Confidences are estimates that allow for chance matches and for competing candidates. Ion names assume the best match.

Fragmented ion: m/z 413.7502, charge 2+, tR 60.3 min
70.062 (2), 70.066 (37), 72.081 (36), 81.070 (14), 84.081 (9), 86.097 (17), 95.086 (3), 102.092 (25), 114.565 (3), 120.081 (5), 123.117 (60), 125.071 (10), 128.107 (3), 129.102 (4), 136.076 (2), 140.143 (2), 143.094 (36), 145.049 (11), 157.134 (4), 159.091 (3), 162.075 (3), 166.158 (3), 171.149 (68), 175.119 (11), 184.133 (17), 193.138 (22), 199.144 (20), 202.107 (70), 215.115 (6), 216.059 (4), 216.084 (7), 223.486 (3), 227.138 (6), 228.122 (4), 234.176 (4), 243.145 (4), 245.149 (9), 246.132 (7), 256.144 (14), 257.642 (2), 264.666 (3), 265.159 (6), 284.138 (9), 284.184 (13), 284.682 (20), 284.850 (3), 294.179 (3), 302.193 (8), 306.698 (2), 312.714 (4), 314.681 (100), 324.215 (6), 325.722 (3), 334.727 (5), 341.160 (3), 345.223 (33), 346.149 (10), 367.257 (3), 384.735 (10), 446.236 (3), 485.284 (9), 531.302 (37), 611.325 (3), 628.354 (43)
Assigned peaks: 70.07 -> imm P, 72.08 -> imm V, 86.10 -> imm L/I, 159.09 -> imm W, 171.15 -> a_2, 175.12 -> y_1, 199.14 -> b_2, 256.14 -> internal-PW-CO, 257.64 -> y_4-NH3(2+), 284.14 -> internal-PW, 314.68 -> y_5(2+), 341.16 -> internal-PWG, 345.22 -> y_3, 531.30 -> y_4, 611.33 -> y_5-NH3, 628.35 -> y_5
Putative peptide: VVPWGIR
Match probability: 0.85
PTMs: none; Monoisotopic mass: 825.4861 Da; Backbone bonds with an ion: 4 of 6; Residues the ladder does not order: G5-I6

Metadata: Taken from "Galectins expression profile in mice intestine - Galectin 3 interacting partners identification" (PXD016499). organism=Mus musculus. Conditions of this sample: strain: C57BL/6; material: jejunum enterocytes. Cleavage enzyme: trypsin. Fragmented using HCD.